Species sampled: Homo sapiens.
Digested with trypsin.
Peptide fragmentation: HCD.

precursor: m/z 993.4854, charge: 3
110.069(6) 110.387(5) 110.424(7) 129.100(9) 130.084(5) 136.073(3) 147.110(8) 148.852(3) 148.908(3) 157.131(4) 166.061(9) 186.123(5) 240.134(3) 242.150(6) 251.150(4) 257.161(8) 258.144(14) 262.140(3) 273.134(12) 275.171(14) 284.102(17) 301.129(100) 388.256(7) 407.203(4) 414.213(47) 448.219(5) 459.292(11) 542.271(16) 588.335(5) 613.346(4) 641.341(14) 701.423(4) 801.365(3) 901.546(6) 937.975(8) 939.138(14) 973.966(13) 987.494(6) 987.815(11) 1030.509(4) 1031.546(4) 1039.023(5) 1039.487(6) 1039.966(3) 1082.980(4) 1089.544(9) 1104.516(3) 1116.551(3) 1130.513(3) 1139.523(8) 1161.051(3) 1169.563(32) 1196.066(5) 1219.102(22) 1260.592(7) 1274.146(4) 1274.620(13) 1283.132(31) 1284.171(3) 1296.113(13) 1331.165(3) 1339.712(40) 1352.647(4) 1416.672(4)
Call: YHIQVC(cam)TTTPC(cam)MLRNSDSILEAIQK (99%)
Modifications: carbamidomethylation on C6 and carbamidomethylation on C11 | Calculated monoisotopic mass: 2977.4460 Da | Precursor error: -3.9 ppm | Share of listed intensity explained: 75% | Bonds covered: 15 of 24 | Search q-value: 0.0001 | Protein match: NADH dehydrogenase [ubiquinone] flavoprotein 2, mitochondrial (NDUFV2, P19404) | Protein's organism: Homo sapiens | Measured neutral mass: 2977.434 Da | Order taken from the database: P10-S18
Assigned peaks: y1 at 147.110, y2 at 275.171, y3 at 388.256, y4 at 459.292, y5 at 588.335, y6 at 701.423, y16++ at 937.975, y18++ at 1039.023, y19++ at 1089.544, y20++ at 1169.563, y21++ at 1219.102, y22++ at 1283.132, y24+++ at 939.138, b2 at 301.129, b3 at 414.213, b4 at 542.271, b5 at 641.341, b6 at 801.365, b9 at 1104.516, b18++ at 1082.980, b19++ at 1139.523, b20++ at 1196.066, b21++ at 1260.592, b22++ at 1296.113, b23++ at 1352.647, b24++ at 1416.672, y1-NH3 at 130.084, y2-H2O at 257.161, y2-NH3 at 258.144, y18-NH3++ at 1030.509, y20-NH3++ at 1161.051, y22-NH3++ at 1274.620, y23-NH3++ at 1331.165, b19-H2O++ at 1130.513, a2 at 273.134, a5 at 613.346, p-NH3+++ at 987.815, int. IQ at 242.150, int. HI at 251.150, immonium H at 110.069, immonium Y at 136.073